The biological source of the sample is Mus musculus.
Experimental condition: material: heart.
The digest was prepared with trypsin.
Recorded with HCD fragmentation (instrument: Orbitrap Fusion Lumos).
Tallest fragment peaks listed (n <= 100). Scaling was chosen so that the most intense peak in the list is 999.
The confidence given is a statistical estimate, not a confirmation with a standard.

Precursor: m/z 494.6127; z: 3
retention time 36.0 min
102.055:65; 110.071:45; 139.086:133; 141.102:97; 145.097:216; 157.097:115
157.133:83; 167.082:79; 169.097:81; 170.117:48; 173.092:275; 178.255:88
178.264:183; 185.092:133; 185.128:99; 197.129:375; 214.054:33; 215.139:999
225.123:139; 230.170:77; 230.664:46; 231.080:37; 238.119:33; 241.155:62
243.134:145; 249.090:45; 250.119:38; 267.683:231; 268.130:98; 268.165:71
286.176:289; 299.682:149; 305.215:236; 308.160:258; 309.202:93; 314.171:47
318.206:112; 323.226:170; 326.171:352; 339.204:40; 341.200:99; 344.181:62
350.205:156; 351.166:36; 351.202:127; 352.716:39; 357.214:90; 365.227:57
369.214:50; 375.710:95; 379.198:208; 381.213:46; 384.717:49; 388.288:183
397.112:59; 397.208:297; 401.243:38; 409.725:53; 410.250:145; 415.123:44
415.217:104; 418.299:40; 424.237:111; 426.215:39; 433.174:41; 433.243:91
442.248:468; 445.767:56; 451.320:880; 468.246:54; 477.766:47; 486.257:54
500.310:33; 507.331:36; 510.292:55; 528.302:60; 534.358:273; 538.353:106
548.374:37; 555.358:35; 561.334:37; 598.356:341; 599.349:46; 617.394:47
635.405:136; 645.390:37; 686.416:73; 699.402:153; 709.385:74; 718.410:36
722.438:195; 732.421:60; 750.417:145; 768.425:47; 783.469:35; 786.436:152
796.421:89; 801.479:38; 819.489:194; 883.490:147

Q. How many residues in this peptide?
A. Its length is 11 residues.

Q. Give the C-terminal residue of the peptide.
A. Lysine, i.e. K.

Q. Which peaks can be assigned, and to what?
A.
102.055  a1+
141.102  int AP-CO
145.097  int TA-CO
157.097  int PS-CO
157.133  int AL-CO
167.082  int PS-H2O
169.097  int AP
173.092  int TA
185.092  int PS
185.128  int AL
215.139  a2+
225.123  b2-H2O+
231.080  int TM[Oxidation]-H2O
243.134  b2+
249.090  int TM[Oxidation]
267.683  y2-CH4SO++
268.165  int ITA-H2O
286.176  int ITA
299.682  y2++
305.215  cleaved tag
318.206  y3-CH4SO++
326.171  b3-H2O+
341.200  y3-H2O++
344.181  b3+
350.205  y3++
357.214  int TALA
369.214  int LAPS
384.717  y4-H2O++
397.208  b4-H2O+
410.250  y5-CH4SO++
415.217  b4+
433.174  int PSTM[Oxidation]
433.243  y5-H2O++
442.248  y5++
445.767  y6-CH4SO++
451.320  y1+
477.766  y6++
500.310  a5+
510.292  b5-H2O+
528.302  b5+
534.358  y2-CH4SO+
598.356  y2+
635.405  y3-CH4SO+
699.402  y3+
722.438  y4-CH4SO+
768.425  y4-H2O+
786.436  y4+
819.489  y5-CH4SO+
883.490  y5+

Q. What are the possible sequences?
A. EITALAPSTM[Oxidation]K[TMTpro] - 0.99

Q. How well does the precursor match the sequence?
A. The expected m/z is 494.6117, making the error +2.1 ppm.

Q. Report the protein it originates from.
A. Actin, cytoplasmic 2 (Actg1, P63260), residues 316 to 326 (shared; other genes: 5).

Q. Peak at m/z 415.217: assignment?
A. Assignment for m/z 415.217: b4+, i.e. the first 4 residues (EITA), charge 1+.

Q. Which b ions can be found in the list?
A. b2, b3, b4 and b5.